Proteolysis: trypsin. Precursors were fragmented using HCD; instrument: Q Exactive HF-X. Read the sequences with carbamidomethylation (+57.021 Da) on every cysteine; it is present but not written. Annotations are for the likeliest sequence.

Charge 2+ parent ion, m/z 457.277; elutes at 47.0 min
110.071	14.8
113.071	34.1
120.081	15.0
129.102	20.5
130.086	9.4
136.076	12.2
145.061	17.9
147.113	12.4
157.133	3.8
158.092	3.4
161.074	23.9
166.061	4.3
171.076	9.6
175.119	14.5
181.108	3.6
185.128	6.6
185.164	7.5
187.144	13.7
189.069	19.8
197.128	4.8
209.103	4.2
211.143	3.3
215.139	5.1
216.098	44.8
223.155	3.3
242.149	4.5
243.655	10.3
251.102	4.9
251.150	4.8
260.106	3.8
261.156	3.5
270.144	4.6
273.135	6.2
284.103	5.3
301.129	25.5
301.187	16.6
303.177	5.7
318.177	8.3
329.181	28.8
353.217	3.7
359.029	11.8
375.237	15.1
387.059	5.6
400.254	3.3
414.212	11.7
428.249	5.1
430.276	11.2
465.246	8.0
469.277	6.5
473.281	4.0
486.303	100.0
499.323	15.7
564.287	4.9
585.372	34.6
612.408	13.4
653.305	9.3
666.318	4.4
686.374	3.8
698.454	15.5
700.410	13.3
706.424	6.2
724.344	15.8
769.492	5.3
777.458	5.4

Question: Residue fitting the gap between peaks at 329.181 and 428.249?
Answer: A difference of 99.068 is observed; it matches valine (V), residue mass 99.068.

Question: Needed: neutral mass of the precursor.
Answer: The m/z less the proton mass (1.00728), all multiplied by 2, is 912.539 Da.

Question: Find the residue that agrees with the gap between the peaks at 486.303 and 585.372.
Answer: A gap of 99.069 fits valine (V), residue mass 99.068.

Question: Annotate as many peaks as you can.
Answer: b2 = 145.061; y1-NH3 = 158.092; y1 = 175.119; b3 = 216.098; internal GAL = 242.149; y4(2+) = 243.655; a4 = 301.187; b4 = 329.181; a5 = 400.254; b5 = 428.249; y4-NH3 = 469.277; y4 = 486.303; y5 = 585.372; y6 = 698.454; y7 = 769.492

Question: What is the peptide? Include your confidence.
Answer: SGALVPLTR, probability 99%

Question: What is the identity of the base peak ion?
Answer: m/z 486.303 = y4; the last 4 residues (PLTR), charge 1+.

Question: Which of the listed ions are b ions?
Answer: b2, b3, b4 and b5.

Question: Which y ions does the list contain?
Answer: y1, y4, y5, y6 and y7.

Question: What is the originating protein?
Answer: Vacuolar protein 8 (A0A0F7STC1), residues 158 to 166.